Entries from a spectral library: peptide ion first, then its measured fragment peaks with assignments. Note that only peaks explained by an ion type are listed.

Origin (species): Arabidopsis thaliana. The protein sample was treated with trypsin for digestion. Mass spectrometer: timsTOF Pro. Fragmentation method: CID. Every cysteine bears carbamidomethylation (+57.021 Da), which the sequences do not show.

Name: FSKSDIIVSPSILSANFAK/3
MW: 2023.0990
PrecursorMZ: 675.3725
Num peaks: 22
298.179 10 internal PSI
445.747 13 b8++
515.792 34 y10-NH3++
528.794 8 b10-H2O++
565.264 9 b5
572.308 13 b11-H2O++
637.336 85 y6
669.710 13 precursor-NH3+++
678.352 100 b6
750.417 89 y7
773.410 12 b7-H2O
791.443 65 b7
831.468 9 y16++
845.496 10 y8-H2O
862.514 9 a8
863.511 46 y8
890.511 41 b8
932.527 12 y9-H2O
950.544 13 y9
977.514 12 b9
1047.589 14 y10
1134.612 19 y11
Chance of being right: 0.99